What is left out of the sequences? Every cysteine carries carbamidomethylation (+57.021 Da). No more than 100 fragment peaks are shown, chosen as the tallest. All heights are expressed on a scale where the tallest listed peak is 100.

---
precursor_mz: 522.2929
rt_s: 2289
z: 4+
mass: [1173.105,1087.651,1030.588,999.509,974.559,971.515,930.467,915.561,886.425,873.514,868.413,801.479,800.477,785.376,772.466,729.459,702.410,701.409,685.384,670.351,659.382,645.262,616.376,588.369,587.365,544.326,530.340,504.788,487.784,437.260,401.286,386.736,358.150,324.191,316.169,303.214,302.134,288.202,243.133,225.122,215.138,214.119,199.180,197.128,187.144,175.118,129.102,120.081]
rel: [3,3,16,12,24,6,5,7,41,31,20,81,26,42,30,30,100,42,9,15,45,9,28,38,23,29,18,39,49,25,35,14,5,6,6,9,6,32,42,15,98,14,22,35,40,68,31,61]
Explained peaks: 175.12 y1 +R | 303.21 y2 +K | 530.34 y4 +NL | 659.38 y5 +E | 772.47 y6 +L | 386.74 y6++ | 873.51 y7 +T | 437.26 y7++ | 974.56 y8 +T | 487.78 y8++ | 1087.65 y9 +I | 544.33 y9++ | 670.35 b6 | 785.38 b7 +D | 886.43 b8 +T | 999.51 b9 +I | 868.41 b8-H2O | 971.52 a9
Sequences that fit:
  GRILDDDTIITTLENLKR | 99%
Formula: C89H156N26O31; Matched intensity: 35%; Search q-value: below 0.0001; Protein's organism: Homo sapiens; Observed mass: 2085.142 Da

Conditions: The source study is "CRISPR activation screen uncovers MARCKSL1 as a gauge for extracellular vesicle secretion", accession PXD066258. Sample: Homo sapiens. TurboID streptavidin pull-down gel bands; reduction, alkylation, in-gel trypsin digestion. For digestion, trypsin was used. MS/MS fragmentation: HCD.